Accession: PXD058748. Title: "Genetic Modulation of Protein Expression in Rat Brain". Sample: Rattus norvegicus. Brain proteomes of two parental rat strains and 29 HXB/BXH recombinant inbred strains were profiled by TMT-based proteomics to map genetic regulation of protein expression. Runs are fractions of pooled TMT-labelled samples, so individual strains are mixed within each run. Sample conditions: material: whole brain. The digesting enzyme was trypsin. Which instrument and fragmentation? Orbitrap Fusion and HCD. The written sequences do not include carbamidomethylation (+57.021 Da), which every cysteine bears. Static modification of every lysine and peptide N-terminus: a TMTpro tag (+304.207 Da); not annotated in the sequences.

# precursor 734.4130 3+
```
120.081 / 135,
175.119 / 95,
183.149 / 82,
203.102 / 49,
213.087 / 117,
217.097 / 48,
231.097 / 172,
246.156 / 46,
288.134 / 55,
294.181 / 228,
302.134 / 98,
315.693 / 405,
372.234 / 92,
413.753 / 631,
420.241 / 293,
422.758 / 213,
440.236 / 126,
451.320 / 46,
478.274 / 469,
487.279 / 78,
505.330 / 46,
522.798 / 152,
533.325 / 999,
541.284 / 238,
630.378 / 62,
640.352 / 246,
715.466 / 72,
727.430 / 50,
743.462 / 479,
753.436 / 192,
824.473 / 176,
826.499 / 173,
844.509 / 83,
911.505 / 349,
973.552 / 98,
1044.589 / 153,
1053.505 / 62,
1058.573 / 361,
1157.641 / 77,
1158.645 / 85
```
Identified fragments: 120.081 (imm F); 175.119 (y1); 203.102 (internal TE-CO); 213.087 (internal TE-H2O); 231.097 (internal TE); 246.156 (y2); 302.134 (internal TEA); 420.241 (b1); 440.236 (y4); 505.330 (a2); 533.325 (b2); 541.284 (y5); 630.378 (b3); 640.352 (y6); 715.466 (a4); 743.462 (b4); 753.436 (y7); 824.473 (y8); 826.499 (b5-H2O); 844.509 (b5); 911.505 (y9); 973.552 (b6); 1044.589 (b7); 1058.573 (y10); 1157.641 (y11); 1158.645 (y11 13C)
Interpretation: DLPITEAVFSALVTGHAR, probability 99%
PTMs: only the fixed ones
Theoretical neutral mass: 2200.2177 Da
Precursor error: -0.2 ppm
Intensity explained: 66%
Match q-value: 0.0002
Source protein: Leucine-rich PPR motif-containing protein, mitochondrial (Lrpprc, Q5SGE0)
Organism: Rattus norvegicus
Order not fixed by the main ion series: G15-H16